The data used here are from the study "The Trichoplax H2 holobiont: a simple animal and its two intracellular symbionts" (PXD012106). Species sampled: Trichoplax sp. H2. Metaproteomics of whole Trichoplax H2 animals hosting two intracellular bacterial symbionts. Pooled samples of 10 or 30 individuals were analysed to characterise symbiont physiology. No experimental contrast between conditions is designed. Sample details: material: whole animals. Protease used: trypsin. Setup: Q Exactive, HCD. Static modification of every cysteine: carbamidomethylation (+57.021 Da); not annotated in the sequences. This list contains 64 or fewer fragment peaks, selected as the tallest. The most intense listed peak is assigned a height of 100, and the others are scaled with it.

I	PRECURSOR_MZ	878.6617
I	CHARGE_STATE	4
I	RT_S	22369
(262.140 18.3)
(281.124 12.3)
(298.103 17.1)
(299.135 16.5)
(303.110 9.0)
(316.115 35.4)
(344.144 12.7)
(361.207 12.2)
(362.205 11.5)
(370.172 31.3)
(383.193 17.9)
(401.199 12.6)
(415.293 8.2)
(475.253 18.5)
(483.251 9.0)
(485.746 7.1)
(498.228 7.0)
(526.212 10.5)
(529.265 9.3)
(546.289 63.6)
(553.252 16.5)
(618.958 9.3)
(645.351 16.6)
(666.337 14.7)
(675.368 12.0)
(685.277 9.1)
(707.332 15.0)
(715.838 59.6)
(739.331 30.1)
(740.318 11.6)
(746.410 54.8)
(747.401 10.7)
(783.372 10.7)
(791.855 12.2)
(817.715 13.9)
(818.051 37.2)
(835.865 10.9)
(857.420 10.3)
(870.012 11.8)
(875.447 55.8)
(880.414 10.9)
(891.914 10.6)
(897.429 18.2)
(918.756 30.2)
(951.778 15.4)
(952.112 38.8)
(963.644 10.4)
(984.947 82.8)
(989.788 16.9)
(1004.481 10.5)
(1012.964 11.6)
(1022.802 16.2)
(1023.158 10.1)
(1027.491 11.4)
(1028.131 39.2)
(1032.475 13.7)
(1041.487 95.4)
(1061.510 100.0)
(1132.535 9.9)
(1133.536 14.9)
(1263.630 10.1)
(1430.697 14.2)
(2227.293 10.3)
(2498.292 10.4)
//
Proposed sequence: ACALHIEETCKPGDSIADLPSNAGEETVANVDK
Conf.: very strong
Elemental formula: C145H235N41O56S2
Error: -1.9 ppm
Protein: Succinate dehydrogenase [ubiquinone] flavoprotein subunit, mitochondrial (TRIADDRAFT_38520, B3SD21)
Measured neutral mass: 3510.618 Da
Stretches of unproven order: A1-A3, L4-H5, E7-D14, S15-I16, A17-D18, P20-S21, D32-K33
Ions assigned:
262.140: y2
361.207: y3
475.253: y4
546.289: y5
645.351: y6
746.410: y7
875.447: y8
1004.481: y9
1061.510: y10
1132.535: y11
1430.697: y14
715.838: y14^2+
303.110: b3
553.252: b5
666.337: b6
791.855: b14^2+
891.914: b16^2+
984.947: b18^2+
1041.487: b19^2+
1133.536: b21^2+
817.715: b23^3+
529.265: y5-17
857.420: y8-18
707.332: y14-17^2+
1032.475: b19-18^2+
281.124: int PSN-18
298.103: int GEE-18
299.135: int PSN
316.115: int GEE
370.172: int PSNA
818.051: b23^3+ isotope